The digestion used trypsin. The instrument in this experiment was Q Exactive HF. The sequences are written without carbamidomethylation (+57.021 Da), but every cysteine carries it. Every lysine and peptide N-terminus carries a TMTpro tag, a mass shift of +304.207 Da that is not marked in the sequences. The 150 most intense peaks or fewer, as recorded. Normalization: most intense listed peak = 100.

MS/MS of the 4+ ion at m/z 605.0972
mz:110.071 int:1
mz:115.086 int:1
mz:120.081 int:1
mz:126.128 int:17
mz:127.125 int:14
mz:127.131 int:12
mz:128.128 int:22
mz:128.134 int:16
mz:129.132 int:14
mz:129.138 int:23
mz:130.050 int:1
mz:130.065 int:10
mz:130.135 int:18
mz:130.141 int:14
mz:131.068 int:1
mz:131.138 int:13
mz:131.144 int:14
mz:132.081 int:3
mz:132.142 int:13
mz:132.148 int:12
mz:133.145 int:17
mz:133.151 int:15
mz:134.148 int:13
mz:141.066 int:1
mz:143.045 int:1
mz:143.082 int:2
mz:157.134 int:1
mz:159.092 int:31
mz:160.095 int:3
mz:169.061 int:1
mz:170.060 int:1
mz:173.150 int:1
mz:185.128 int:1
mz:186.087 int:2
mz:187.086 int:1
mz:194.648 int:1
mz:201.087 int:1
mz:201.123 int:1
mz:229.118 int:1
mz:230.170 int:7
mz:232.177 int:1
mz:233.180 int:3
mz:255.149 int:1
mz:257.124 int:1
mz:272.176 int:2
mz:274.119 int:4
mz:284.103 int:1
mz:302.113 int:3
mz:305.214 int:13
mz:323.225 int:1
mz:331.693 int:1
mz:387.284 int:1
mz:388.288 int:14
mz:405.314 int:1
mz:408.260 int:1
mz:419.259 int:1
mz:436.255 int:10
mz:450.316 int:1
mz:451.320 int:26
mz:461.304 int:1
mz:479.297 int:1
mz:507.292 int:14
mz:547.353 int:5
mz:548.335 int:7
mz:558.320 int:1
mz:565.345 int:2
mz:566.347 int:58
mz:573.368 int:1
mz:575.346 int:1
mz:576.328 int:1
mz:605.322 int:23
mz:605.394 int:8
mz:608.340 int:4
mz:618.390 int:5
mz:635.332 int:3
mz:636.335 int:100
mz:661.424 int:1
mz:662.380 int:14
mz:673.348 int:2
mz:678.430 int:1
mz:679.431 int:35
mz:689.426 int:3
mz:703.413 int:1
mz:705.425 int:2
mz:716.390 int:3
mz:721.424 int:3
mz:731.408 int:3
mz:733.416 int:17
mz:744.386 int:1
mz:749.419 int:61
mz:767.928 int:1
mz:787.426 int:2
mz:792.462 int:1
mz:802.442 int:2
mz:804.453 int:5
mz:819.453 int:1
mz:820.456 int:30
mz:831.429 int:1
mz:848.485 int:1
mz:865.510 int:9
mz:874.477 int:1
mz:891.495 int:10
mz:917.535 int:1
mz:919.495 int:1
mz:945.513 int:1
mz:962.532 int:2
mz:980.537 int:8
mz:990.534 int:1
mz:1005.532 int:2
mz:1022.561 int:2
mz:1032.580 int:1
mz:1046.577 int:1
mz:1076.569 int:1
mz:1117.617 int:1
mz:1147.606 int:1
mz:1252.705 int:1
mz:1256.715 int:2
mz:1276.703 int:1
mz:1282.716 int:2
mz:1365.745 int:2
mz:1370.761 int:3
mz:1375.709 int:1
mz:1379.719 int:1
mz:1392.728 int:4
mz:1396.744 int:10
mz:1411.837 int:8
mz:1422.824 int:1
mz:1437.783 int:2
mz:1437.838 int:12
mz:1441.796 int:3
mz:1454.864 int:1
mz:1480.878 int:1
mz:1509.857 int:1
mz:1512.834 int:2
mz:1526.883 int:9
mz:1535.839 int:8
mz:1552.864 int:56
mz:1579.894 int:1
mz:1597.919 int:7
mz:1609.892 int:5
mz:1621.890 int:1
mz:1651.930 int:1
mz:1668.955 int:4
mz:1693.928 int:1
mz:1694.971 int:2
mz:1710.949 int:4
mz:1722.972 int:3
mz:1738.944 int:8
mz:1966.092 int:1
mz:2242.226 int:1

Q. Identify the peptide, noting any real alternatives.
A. MAELAANKDWLDK (confident)

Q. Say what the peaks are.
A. 451.320 = y1, 566.347 = y2, 679.431 = y3, 865.510 = y4, 980.537 = y5, 1526.883 = y7, 1597.919 = y8, 1668.955 = y9, 436.255 = b1, 507.292 = b2, 636.335 = b3, 749.419 = b4, 820.456 = b5, 891.495 = b6, 1005.532 = b7, 1437.838 = b8, 1552.864 = b9, 1738.944 = b10, 548.335 = y2-H2O, 661.424 = y3-H2O, 848.485 = y4-NH3, 962.532 = y5-H2O, 1509.857 = y7-NH3, 1651.930 = y9-NH3, 731.408 = b4-H2O, 802.442 = b5-H2O, 1535.839 = b9-NH3, 767.928 = b9-H2O++, 408.260 = a1, 479.297 = a2, 608.340 = a3, 721.424 = a4, 792.462 = a5, 1710.949 = a10, 115.086 = int AA-CO, 143.082 = int AA, 157.134 = int LA-CO, 185.128 = int LA, 186.087 = int AN, 201.087 = int AE, 201.123 = int LD-CO, 229.118 = int LD, 257.124 = int AAN, 274.119 = int DW-CO, 302.113 = int DW, 547.353 = int NK, 618.390 = int ANK, 662.380 = int NKD, 689.426 = int AANK, 733.416 = int ANKD, 159.092 = immonium W, 305.214 = intact tag, 126.128 = tag reporter, 127.125 = tag reporter, 127.131 = tag reporter, 128.128 = tag reporter, 128.134 = tag reporter, 129.132 = tag reporter, 129.138 = tag reporter, 130.135 = tag reporter, 130.141 = tag reporter, 131.138 = tag reporter, 131.144 = tag reporter, 132.142 = tag reporter, 132.148 = tag reporter, 133.145 = tag reporter, 133.151 = tag reporter, 134.148 = tag reporter, 160.095 = immonium W 13C

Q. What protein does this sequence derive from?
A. Spectrin beta chain, non-erythrocytic 2 (Sptbn2, Q9QWN8), residues 1323 to 1335.